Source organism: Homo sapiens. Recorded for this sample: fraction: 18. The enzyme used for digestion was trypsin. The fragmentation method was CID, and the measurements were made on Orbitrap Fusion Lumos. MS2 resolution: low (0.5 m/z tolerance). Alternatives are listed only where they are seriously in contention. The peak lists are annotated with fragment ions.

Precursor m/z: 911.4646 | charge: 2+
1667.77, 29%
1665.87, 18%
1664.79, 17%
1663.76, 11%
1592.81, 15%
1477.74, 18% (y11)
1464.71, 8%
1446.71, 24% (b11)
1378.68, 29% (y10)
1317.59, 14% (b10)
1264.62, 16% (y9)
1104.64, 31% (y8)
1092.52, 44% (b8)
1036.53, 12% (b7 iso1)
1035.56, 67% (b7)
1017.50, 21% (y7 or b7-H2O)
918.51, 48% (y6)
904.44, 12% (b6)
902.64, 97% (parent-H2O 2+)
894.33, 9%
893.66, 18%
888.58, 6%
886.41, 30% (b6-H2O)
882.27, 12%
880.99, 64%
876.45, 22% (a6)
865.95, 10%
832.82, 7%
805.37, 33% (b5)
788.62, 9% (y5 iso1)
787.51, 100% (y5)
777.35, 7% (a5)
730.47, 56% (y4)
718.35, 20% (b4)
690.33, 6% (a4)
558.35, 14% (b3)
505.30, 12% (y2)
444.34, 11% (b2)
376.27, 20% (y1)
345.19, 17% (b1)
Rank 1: (+229.16)-DVNC(+57.02)SVMGPQEK(+229.16)
Match confidence: high, 99%
Modified residues: a TMT 6/10/11-plex tag on the N-terminus, carbamidomethylation on C4 and a TMT 6/10/11-plex tag on K12
Matched intensity: 78%
Organism: Homo sapiens
Stretches of unproven order: P9-Q10